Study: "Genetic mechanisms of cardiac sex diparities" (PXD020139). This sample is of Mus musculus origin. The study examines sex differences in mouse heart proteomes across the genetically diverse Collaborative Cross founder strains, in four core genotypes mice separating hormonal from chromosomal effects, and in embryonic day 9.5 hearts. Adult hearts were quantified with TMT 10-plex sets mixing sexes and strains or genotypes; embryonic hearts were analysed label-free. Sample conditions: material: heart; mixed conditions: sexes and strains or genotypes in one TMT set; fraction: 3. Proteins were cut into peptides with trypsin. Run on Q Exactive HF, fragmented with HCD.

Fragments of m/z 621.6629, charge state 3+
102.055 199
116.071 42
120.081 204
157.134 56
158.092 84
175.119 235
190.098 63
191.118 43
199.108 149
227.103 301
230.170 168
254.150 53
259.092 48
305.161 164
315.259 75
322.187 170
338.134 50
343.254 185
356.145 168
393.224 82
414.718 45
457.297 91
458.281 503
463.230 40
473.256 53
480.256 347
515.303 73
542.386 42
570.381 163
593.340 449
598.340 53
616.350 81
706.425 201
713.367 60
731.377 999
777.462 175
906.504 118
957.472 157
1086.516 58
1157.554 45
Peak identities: 175.119 = y1, 322.187 = y2, 393.224 = y3, 480.256 = y4, 593.340 = y5, 706.425 = y6, 777.462 = y7, 906.504 = y8, 343.254 = b1, 458.281 = b2, 515.303 = b3, 616.350 = b4, 731.377 = b5, 957.472 = b7, 1086.516 = b8, 1157.554 = b9, 158.092 = y1-NH3, 305.161 = y2-NH3, 463.230 = y4-NH3, 598.340 = b4-H2O, 713.367 = b5-H2O, 315.259 = a1, 199.108 = internal PE-CO, 227.103 = internal PE, 259.092 = internal EE, 338.134 = internal PEE-H2O, 356.145 = internal PEE, 102.055 = imm(E), 120.081 = imm(F), 230.170 = intact tag
Candidate peptides:
1) [+229.1629]-LN[+0.9840]GTDPEEAILSAFR, probability 0.98
Modifications: a TMT 6/10/11-plex tag on the N-terminus and deamidation on N2
Calculated mass: 1861.9624 Da
Error: +2.4 ppm
Explained intensity: 90%
Protein: Myosin regulatory light chain 2, atrial isoform (Myl7, Q9QVP4)
Protein positions: 98-112
Protein's organism: Mus musculus
Stretches of unproven order: P6-E7